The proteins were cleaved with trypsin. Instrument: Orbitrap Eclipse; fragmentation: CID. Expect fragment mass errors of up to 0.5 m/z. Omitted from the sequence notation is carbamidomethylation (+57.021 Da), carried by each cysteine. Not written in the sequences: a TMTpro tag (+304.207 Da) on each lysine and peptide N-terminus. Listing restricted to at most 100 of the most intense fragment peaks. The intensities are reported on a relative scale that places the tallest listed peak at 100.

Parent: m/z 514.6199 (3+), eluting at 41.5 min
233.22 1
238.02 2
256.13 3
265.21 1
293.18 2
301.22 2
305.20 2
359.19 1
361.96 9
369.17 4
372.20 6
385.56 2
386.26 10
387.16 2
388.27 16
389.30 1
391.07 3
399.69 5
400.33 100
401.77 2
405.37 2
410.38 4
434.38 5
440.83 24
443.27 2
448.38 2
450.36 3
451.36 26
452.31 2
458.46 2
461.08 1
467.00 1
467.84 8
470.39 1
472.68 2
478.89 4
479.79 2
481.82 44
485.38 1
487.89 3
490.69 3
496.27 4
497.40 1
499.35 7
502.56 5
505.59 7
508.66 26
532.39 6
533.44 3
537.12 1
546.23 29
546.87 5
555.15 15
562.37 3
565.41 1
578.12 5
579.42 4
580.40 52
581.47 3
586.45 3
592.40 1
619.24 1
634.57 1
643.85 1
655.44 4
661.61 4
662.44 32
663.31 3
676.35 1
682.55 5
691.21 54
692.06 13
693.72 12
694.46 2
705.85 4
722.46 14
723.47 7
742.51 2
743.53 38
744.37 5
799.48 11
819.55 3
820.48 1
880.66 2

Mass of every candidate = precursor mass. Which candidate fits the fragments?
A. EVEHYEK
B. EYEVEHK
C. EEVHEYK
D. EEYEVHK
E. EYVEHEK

A

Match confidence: confident, 99%
Peak labels:
* 400.33 = b4^2+
* 440.83 = y4^2+
* 451.36 = y1
* 452.31 = y1 M+1
* 481.82 = b5^2+
* 508.66 = precursor-H2O^3+
* 555.15 = y6^2+
* 562.37 = y2-H2O
* 580.40 = y2
* 581.47 = y2 M+1
* 662.44 = b3
* 663.31 = b3 M+1
* 743.53 = y3
* 744.37 = y3 M+1
* 799.48 = b4